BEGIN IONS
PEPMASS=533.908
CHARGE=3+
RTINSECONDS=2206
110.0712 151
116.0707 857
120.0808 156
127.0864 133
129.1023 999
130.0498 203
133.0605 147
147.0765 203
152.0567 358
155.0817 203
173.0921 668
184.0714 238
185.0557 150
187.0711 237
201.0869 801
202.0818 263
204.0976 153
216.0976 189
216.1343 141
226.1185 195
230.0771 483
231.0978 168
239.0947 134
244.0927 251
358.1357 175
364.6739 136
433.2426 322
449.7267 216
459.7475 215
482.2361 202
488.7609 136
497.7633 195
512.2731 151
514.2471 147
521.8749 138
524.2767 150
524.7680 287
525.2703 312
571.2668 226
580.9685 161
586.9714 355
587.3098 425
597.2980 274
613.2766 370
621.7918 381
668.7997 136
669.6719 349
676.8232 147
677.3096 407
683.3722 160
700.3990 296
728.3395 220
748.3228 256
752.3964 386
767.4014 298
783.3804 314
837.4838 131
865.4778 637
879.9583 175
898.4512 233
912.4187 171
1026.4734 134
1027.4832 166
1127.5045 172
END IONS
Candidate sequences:
1. NDQTNEGIMHESKP	0.99
PTMs: none
Explained intensity: 29%
Bonds covered: 8 of 13
Taxon: Homo sapiens
Neutral mass: 1598.702 Da
Order taken from the database: N1-D2, G7-I8, H10-K13
Assignments:
imm(H)	110.0712
y1	116.0707
a2	202.0818
b2	230.0771
b3	358.1357
y6^2	364.6739
y8^2	449.7267
internal HESK	482.2361
y9^2	514.2471
y10^2	571.2668
y5	597.2980
y11-NH3^2	613.2766
y11^2	621.7918
y12-H2O^2	676.8232
y12-NH3^2	677.3096
y6	728.3395
y8	898.4512
y9	1027.4832

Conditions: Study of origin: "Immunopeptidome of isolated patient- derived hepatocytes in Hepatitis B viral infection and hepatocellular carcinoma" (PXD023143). This sample is of Homo sapiens origin. The sample: extract: HLA-I bound peptides (immunoprecipitation). Note that the peptides were measured with no protease digestion. Fragment spectra were generated by HCD and measured on Orbitrap Fusion Lumos.